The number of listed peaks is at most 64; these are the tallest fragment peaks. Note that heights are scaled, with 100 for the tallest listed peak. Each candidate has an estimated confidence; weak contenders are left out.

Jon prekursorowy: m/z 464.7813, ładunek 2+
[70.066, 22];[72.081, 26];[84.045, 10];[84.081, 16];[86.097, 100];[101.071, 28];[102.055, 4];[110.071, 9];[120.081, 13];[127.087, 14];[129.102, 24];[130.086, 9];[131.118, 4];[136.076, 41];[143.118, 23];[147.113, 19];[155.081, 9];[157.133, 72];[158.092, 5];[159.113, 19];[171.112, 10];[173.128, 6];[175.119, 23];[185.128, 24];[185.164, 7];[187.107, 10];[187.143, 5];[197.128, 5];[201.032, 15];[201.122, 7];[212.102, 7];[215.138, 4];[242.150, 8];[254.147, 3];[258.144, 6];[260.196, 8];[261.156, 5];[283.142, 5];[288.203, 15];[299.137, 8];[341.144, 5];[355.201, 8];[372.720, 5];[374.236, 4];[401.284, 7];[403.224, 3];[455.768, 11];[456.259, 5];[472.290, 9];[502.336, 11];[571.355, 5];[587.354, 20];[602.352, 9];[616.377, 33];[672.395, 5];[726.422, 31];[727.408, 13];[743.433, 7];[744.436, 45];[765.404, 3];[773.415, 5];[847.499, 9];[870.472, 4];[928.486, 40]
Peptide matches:
1) ALQNTLLR 0.99
Chemical formula: C40H73N13O12 | Calculated mass: 927.5502 Da | Share of listed intensity explained: 47% | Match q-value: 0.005 | Measured neutral mass: 927.548 Da | Residues the ladder does not order: A1-L2
Assignments: 84.045 imm. Q-17; 86.097 imm. L/I; 101.071 imm. Q; 157.133 a2; 158.092 y1-17; 175.119 y1; 185.128 b2; 187.143 int TL-28; 197.128 int TL-18; 215.138 int TL; 242.150 int LQ; 288.203 y2; 372.720 y6(2+); 401.284 y3; 502.336 y4; 616.377 y5; 726.422 y6-18; 727.408 y6-17; 744.436 y6

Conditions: The sample was sourced from Arabidopsis thaliana. The sample: strain: Col-0; material: root; treatment: biotin 150 µM, 1 h; extract: streptavidin pull-down of biotinylated proteins. Digestion protease: trypsin. Spectra from Q Exactive HF. Note that fragments of known charge are reported as if singly charged.